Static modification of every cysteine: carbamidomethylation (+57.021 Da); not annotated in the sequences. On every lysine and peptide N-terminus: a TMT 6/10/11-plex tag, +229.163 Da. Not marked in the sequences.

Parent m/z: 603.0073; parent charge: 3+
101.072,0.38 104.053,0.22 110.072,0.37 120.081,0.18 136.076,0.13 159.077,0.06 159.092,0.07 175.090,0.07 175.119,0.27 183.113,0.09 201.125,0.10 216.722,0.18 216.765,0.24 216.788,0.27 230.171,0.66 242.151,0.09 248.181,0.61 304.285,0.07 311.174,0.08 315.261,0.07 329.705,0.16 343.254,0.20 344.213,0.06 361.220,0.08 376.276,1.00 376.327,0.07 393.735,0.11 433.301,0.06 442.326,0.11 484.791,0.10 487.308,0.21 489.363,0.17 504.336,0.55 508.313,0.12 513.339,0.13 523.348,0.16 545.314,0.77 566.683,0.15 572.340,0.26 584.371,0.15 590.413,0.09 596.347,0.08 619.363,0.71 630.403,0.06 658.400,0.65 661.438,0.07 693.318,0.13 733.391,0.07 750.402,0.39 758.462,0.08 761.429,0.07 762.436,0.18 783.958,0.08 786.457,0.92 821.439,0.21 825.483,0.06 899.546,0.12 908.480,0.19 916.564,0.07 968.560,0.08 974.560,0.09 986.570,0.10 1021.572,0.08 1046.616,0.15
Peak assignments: 376.276 y1, 504.336 y2, 619.363 y3, 750.402 y4, 821.439 y5, 908.480 y6, 545.314 b3, 658.400 b4, 786.457 b5, 899.546 b6, 986.570 b7, 487.308 y2-NH3, 968.560 b7-H2O, 630.403 a4, 758.462 a5, 159.077 SA internal, 183.113 LS-H2O internal, 201.125 LS internal, 242.151 LQ internal, 101.072 immonium Q, 104.053 immonium M, 230.171 cleaved tag
Rank 1: VSELQLSAMDQK - 99%
Modifications: only the fixed ones | Precursor error: +2.1 ppm | Explained intensity: 56% | Precursor neutral mass: 1806.000 Da | Stretches of unproven order: V1-E3

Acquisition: The material is from Rattus norvegicus. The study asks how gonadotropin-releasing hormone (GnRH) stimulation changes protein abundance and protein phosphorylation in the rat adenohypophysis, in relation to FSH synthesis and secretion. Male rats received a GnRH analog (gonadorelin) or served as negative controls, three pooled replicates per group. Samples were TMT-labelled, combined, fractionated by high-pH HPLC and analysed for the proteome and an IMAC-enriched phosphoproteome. Recorded for this sample: material: adenohypophysis; multiplexed conditions: negative control and GnRH (gonadorelin) treated. The enzyme used for digestion was trypsin. The instrument was Q Exactive HF, and the fragmentation method was HCD.